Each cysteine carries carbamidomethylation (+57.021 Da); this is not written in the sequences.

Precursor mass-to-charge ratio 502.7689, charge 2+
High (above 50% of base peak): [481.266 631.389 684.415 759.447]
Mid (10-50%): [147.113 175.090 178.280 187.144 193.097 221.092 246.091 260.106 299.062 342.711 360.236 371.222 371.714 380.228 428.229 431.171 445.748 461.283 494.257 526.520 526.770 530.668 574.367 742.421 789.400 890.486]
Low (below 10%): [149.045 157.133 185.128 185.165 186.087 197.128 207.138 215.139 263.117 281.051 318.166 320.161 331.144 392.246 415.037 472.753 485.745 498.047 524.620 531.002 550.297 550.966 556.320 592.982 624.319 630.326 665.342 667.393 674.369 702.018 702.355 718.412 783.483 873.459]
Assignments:
y1 +K 147.11
y3 +GR 360.24
y4 +T 461.28
y5 +L 574.37
y6 +G 631.39
y7 +Q 759.45
y7++ 380.23
y8 +M 890.49
y8++ 445.75
b2 +(+43.01)-AM 246.09
b4 +QG 431.17
y7-NH3 742.42
y7-H2O++ 371.22
y7-NH3++ 371.71
y8-NH3 873.46
p-NH3++ 494.26
QG internal 186.09
LT-CO internal 187.14
LT-H2O internal 197.13
LT internal 215.14
MQ internal 260.11
Rank 1: (+43.01)-AMQGLTGRK
Conf.: 90%
Modified residues: carbamylation on the N-terminus; Calculated monoisotopic mass: 1003.5233 Da; Explained intensity: 47%; Cleavages seen: 7 of 8; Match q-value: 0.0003; Precursor neutral mass: 1003.523 Da

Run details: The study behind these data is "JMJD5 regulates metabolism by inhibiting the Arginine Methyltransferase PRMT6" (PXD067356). Organisms in this study: Homo sapiens and Mus musculus. Conditions of this sample: genotype: JMJD5 catalytically dead mutant. Digestion enzyme: trypsin. Peptides were fragmented with HCD and the spectra were recorded on Orbitrap Fusion Lumos.